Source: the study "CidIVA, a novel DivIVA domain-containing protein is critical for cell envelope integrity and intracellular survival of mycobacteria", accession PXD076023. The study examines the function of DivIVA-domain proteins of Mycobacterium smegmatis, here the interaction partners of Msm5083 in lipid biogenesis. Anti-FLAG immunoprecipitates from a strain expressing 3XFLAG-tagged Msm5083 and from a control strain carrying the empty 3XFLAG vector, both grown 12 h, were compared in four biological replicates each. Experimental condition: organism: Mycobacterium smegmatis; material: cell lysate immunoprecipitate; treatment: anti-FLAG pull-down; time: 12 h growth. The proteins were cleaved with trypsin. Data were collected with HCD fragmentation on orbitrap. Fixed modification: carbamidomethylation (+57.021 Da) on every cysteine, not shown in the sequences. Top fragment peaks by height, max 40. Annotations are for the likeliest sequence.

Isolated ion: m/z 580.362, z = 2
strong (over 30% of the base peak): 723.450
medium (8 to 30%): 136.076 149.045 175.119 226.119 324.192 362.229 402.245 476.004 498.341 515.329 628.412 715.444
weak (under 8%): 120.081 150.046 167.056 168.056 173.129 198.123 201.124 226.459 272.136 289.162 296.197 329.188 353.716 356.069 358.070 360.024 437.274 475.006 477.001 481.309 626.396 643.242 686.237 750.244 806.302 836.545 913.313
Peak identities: 175.119 y1 +R | 498.341 y4 +PIL | 626.396 y5 +Q | 723.450 y6 +P | 362.229 y6^2+ | 836.545 y7 +L | 324.192 b3 +[Gln->pyro-Glu]-QIV | 437.274 b4 +L | 481.309 y4-NH3 | 353.716 y6-NH3^2+ | 296.197 a3 | 198.123 int PQ-CO | 226.119 int PQ
Rank 1: [Gln->pyro-Glu]-QIVLPQPILR (0.99)
Molecular formula: C55H94N14O13; Calculated monoisotopic mass: 1158.7125 Da; Intensity explained: 52%; Bond coverage: 5 of 9; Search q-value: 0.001; Precursor neutral mass: 1158.709 Da; Order taken from the database: Q1-V3, P7-L9
Likely co-fragmented peptide: M[Oxidation]PCTEDYLSLILNR/3 at m/z 580.95, with 289.162 y2 | 402.245 y3 | 515.329 y4 | 628.412 y5 | 715.444 y6 | 750.244 b6